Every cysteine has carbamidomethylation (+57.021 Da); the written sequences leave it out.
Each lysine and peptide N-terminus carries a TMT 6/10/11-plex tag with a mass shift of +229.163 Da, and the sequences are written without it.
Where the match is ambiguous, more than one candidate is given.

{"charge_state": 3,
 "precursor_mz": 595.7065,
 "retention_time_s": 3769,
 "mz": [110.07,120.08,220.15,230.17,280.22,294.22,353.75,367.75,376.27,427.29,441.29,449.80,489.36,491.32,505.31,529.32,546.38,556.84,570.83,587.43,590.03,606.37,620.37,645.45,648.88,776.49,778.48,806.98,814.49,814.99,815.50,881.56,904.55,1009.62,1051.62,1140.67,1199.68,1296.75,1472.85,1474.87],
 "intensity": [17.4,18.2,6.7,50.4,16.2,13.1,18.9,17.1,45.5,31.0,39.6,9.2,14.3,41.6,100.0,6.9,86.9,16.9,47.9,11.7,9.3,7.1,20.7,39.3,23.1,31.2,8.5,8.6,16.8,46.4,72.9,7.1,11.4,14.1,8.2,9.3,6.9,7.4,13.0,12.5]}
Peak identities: 376.27 = y1 | 489.36 = y2 | 546.38 = y3 | 645.45 = y4 | 776.49 = y5 | 904.55 = y6 | 1051.62 = y7 | 587.43 = b1 | 294.22 = b1++ | 367.75 = b2++ | 881.56 = b3 | 441.29 = b3++ | 1009.62 = b4 | 505.31 = b4++ | 1140.67 = b5 | 570.83 = b5++ | 620.37 = b6++ | 1296.75 = b7 | 648.88 = b7++ | 590.03 = precursor-NH3+++ | 120.08 = imm. F | 230.17 = cleaved tag
Rank 1: KFFQMVGLK (confident)
Calculated monoisotopic mass: 1784.0991 Da | Precursor error: -0.8 ppm | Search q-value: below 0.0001 | Protein match: Parvalbumin alpha (Pvalb, P32848) | Protein positions: 29-37 | Protein's organism: Mus musculus | Measured neutral mass: 1784.098 Da | Order not shown by the fragments: none

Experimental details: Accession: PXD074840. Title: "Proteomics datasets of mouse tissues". Species sampled: Mus musculus. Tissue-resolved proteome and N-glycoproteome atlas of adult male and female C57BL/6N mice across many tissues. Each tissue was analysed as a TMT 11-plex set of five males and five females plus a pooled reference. Recorded for this sample: strain: C57BL/6N; sex: male and female mixed in TMT set. The protease here was trypsin. Fragmentation was carried out by HCD, with Orbitrap Exploris 240 as the instrument.